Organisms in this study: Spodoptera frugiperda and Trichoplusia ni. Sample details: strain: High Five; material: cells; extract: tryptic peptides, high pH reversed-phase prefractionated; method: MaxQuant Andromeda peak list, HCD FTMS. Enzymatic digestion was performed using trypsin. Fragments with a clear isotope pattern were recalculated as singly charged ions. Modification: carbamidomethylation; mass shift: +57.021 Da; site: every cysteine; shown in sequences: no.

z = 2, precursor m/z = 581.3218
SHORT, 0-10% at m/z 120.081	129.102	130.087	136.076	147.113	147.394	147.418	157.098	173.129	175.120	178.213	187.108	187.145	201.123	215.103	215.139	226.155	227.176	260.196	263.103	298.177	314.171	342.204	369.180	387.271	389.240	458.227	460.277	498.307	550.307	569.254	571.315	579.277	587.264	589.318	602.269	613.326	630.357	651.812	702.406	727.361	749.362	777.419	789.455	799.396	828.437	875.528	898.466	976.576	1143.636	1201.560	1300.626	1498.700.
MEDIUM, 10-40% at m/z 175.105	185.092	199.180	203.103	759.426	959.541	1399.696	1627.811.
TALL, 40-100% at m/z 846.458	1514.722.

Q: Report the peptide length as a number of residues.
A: The peptide is 11 residues long.

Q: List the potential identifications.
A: TTLSGLEAELK [near certain, 99%]

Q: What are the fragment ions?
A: 129.102 y1-H2O, 130.087 y1-NH3, 147.113 y1, 175.105 a2, 185.092 b2-H2O, 203.103 b2, 260.196 y2, 298.177 b3-H2O, 314.171 int. LEA, 389.240 y3, 460.277 y4, 571.315 y5-H2O, 589.318 y5, 702.406 y6, 759.426 y7, 846.458 y8, 959.541 y9

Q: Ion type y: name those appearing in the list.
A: y1, y2, y3, y4, y5, y6, y7, y8 and y9.

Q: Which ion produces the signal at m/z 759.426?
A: Assignment for m/z 759.426: y7, i.e. the last 7 residues (GLEAELK), charge 1+.